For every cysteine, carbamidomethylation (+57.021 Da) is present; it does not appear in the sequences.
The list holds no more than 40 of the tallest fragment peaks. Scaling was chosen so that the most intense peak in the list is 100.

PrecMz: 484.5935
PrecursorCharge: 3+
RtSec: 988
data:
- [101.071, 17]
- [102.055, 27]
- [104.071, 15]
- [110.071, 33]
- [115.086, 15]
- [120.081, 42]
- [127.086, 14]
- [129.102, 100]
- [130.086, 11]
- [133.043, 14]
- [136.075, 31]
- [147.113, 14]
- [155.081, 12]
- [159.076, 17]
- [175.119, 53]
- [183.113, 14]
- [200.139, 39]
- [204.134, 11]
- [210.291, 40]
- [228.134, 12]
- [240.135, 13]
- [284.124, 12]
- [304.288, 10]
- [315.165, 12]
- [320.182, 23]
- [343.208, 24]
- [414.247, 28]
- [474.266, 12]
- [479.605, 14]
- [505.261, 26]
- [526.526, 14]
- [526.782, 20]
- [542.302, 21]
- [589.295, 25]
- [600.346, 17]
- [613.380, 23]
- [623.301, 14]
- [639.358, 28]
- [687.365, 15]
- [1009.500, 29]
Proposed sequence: NLSKPGESPQAPAR, probability 99%
Mods: none
Monoisotopic mass: 1450.7528 Da
Mass error: +4.0 ppm
Share of listed intensity explained: 40%
Backbone bonds with an ion: 8 of 13
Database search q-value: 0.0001
Source protein: Kelch repeat-containing protein (TGGT1_264940, S7VV31)
Location: 579-592
Species: Toxoplasma gondii
Marked peaks:
m/z 101.071: immonium Q
m/z 102.055: immonium E
m/z 175.119: y1
m/z 200.139: a2
m/z 228.134: b2
m/z 240.135: int APA
m/z 284.124: int PGE
m/z 315.165: b3
m/z 320.182: y6^2+
m/z 343.208: y3
m/z 414.247: y4
m/z 505.261: y10^2+
m/z 542.302: y5
m/z 639.358: y6
m/z 1009.500: y10

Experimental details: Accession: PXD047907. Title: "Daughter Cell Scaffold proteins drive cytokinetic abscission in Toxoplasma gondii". Organism(s): Toxoplasma gondii GT1. The study characterises Daughter Cell Scaffold proteins (DCS1, DCS2, PP2A-B2/DCS3) needed for cytokinetic abscission in Toxoplasma gondii tachyzoites. HA-tagged auxin-degradable strains and the parental Tir1 strain were used in anti-HA co-immunoprecipitations, with input and bound fractions analysed by mass spectrometry to find interacting partners. Sample details: material: tachyzoites. The digesting enzyme was trypsin. The mass spectrometer was Q Exactive.